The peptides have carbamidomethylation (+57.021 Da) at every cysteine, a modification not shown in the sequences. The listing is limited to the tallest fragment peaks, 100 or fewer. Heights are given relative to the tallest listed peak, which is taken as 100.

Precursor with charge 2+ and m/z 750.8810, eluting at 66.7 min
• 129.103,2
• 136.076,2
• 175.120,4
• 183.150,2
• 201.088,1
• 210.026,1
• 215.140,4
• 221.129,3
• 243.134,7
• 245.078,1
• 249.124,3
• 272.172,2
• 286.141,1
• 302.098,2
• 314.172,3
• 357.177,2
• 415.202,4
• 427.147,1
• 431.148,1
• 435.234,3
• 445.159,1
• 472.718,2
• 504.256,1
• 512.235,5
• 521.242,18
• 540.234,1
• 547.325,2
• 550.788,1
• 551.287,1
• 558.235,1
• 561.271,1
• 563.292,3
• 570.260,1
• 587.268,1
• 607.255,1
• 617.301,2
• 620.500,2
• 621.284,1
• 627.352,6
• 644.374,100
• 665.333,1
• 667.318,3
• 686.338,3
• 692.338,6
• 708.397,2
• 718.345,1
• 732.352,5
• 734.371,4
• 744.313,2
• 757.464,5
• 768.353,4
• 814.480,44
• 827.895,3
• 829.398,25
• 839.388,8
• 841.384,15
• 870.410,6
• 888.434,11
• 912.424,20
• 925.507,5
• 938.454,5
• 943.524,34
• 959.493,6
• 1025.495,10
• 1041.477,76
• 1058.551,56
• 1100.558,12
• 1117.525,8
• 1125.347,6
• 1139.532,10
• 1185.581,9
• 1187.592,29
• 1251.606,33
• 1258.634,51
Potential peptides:
- LEAEDEGIPSTAIR (secure, 99%)
Modified residues: none | Theoretical neutral mass: 1499.7468 Da | Error: +0.5 ppm | Cleavages seen: 10 of 13 | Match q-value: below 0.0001 | Species: Toxoplasma gondii | Observed mass: 1499.747 Da | Order taken from the database: L1-E2, T11-I13
Marked peaks: y1 175.120; int(EA) 201.088; a2 215.140; b2 243.134; int(ED) 245.078; int(PST) 286.141; int(DEG) 302.098; b3 314.172; int(PSTA) 357.177; int(EAED) 445.159; b5-H2O 540.234; y5 547.325; y6-NH3 627.352; y6 644.374; b7 744.313; y7 757.464; y8 814.480; b8-H2O 839.388; y9-H2O 925.507; y9 943.524; b10 1041.477; y10 1058.551; y11 1187.592; y12 1258.634
Apparently also in the isolation window: TFPIPDHEQPYR/2 at m/z 750.37, with b2 249.124; y3 435.234; y4 563.292; y5 692.338; y6 829.398

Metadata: Organisms in this study: Homo sapiens and Toxoplasma gondii RH. Conditions of this sample: strain: RH AP2XII-1 mAID / AP2XI-2 mAID; material: infected human foreskin fibroblast cells; genotype: AP2XII-1 and AP2XI-2 conditional double knockdown (auxin-inducible degron); treatment: indole-3-acetic acid (AP2 depletion); time: 48 h; medium: DMEM with 10% fetal bovine serum. Protein digestion was performed with trypsin. The experiment used Q Exactive HF as its mass spectrometer.